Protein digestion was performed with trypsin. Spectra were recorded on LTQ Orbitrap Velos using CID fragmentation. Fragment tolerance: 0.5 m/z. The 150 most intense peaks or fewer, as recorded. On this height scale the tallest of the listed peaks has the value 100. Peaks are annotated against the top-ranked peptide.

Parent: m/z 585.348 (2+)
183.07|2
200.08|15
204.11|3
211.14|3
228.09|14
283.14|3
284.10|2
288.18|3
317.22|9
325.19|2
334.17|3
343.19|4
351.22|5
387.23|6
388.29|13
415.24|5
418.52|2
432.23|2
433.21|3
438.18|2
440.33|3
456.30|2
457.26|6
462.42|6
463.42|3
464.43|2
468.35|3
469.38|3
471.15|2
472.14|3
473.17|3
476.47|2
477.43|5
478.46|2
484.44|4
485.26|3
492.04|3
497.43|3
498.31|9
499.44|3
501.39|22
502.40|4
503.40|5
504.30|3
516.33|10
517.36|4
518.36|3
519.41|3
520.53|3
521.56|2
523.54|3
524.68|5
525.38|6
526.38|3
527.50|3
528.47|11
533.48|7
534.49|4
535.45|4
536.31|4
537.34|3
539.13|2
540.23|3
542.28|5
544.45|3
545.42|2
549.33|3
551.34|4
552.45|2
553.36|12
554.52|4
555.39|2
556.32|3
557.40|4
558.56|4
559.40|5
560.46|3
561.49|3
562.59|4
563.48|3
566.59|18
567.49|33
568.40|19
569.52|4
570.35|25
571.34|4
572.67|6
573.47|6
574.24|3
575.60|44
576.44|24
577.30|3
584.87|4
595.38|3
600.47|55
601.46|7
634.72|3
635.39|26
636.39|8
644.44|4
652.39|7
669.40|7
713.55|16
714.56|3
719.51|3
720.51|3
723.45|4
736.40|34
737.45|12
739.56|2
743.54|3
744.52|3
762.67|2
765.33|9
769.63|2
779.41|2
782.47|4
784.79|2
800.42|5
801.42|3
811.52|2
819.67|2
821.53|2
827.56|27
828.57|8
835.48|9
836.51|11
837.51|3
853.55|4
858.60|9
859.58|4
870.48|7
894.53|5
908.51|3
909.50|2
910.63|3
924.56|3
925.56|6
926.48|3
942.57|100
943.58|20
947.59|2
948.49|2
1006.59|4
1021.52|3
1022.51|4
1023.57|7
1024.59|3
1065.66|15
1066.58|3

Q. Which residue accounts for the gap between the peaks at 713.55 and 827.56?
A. Gap: 114.01 | Match: asparagine (N) | Residue mass: 114.04

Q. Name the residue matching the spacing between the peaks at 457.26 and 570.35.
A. A residue mass of 113.08, that of leucine or isoleucine (L/I), matches the observed gap of 113.09.

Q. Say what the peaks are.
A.
- 317.22: y3
- 388.29: y4
- 501.39: y5
- 600.47: y6
- 713.55: y7
- 827.56: y8
- 942.57: y9
- 528.47: y10++
- 228.09: b2
- 343.19: b3
- 457.26: b4
- 570.35: b5
- 669.40: b6
- 782.47: b7
- 853.55: b8
- 910.63: b9
- 1023.57: b10
- 924.56: y9-H2O
- 211.14: b2-NH3
- 325.19: b3-H2O
- 553.36: b5-NH3
- 652.39: b6-NH3
- 835.48: b8-H2O
- 836.51: b8-NH3
- 1006.59: b10-NH3
- 200.08: a2
- 502.40: y5 isotope
- 554.52: b5-NH3 isotope
- 571.34: b5 isotope
- 601.46: y6 isotope
- 714.56: y7 isotope
- 828.57: y8 isotope
- 837.51: b8-NH3 isotope
- 943.58: y9 isotope
- 1024.59: b10 isotope

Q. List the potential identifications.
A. NLDNIVLAGIK
Confidence: near certain

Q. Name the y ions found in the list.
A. y3, y4, y5, y6, y7, y8, y9 and y10.

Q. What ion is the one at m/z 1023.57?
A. m/z 1023.57 is b10: the first 10 residues (NLDNIVLAGI), charge 1+.

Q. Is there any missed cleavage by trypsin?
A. Zero missed sites.

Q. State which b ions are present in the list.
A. b2, b3, b4, b5, b6, b7, b8, b9 and b10.